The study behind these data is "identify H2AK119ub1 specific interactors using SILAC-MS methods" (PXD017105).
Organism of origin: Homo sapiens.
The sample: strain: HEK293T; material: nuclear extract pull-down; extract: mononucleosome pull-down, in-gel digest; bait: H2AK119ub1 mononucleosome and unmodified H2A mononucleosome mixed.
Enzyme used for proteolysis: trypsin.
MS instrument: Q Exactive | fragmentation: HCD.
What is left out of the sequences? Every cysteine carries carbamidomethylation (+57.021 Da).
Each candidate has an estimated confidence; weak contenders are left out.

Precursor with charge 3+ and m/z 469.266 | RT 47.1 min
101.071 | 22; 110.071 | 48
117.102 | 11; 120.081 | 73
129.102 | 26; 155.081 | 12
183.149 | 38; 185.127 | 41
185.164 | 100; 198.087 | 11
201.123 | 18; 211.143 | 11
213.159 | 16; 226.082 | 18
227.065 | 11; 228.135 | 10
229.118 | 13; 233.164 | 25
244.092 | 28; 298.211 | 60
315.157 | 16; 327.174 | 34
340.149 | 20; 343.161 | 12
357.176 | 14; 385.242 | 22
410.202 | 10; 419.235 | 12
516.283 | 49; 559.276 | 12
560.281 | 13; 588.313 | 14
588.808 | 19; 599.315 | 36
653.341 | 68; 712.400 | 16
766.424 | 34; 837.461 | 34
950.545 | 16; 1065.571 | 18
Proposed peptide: IVQDLALHMSLR[+10.0083]
Certainty: near certain, 99%
Formula: C55[13C]6H106N14[15N]4O17S
Monoisotopic mass: 1404.7787 Da
Share of listed intensity explained: 66%
Bonds covered: 10 of 11
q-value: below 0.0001
From protein: Replication factor C subunit 1 (RFC1, P35251)
Taxon: Homo sapiens
Stretches of unproven order: I1-V2
Ions assigned: 185.164 a2+, 653.341 y5+, 298.211 y2+, 516.283 y4+, 110.071 H immonium, 185.127 y1+, 766.424 y6+, 837.461 y7+, 327.174 y5++, 244.092 int QD, 385.242 y3+, 101.071 Q immonium, 588.808 y10-NH3++, 1065.571 y9+, 201.123 int SL, 950.545 y8+, 213.159 b2+, 588.313 y10-H2O++, 357.176 int QDL, 229.118 int DL, 343.161 int VQD, 419.235 y7++, 228.135 int VQ